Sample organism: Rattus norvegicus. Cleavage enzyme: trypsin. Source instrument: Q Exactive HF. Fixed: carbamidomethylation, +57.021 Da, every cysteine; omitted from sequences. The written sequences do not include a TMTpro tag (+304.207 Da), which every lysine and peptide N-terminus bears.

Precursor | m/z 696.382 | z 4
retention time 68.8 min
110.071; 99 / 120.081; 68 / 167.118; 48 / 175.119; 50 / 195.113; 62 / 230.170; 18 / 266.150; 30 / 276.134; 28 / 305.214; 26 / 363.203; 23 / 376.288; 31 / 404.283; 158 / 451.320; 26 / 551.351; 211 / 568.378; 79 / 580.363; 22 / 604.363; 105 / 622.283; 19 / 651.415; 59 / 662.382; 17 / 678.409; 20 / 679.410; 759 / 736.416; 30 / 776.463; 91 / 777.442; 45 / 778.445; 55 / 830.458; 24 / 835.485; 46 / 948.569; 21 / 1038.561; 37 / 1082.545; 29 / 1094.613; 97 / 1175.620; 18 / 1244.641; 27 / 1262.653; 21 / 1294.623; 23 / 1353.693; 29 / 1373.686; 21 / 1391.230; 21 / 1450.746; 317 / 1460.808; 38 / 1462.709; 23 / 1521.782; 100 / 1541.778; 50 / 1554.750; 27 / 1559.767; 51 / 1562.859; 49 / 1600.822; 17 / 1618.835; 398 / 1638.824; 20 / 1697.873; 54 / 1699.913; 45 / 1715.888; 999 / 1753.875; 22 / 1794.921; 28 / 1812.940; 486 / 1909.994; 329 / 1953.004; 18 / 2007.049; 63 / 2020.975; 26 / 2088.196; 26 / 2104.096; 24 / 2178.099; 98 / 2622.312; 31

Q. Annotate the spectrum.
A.
- 1715.888: y14
- 679.410: b3
- 1812.940: y15
- 1618.835: y13
- 1909.994: y16
- 1450.746: y11
- 551.351: b2
- 404.283: b1
- 1521.782: y12
- 1094.613: y7
- 776.463: b4
- 120.081: imm(F)
- 2007.049: y17
- 195.113: PP internal
- 651.415: a3
- 1697.873: y14-H2O
- 175.119: y1
- 167.118: PP-CO internal
- 376.288: a1
- 266.150: PPA internal
- 1353.693: y10
- 1794.921: y15-H2O
- 276.134: FQ internal
- 305.214: intact tag
- 2104.096: y18
- 363.203: PPPA internal
- 662.382: b3-NH3
- 1600.822: y13-H2O

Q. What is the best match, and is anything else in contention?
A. VFQPPPPPPAPSGDAATEKDR
Conf.: 99%

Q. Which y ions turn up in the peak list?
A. y1, y7, y10, y11, y12, y13, y14, y15, y16, y17 and y18.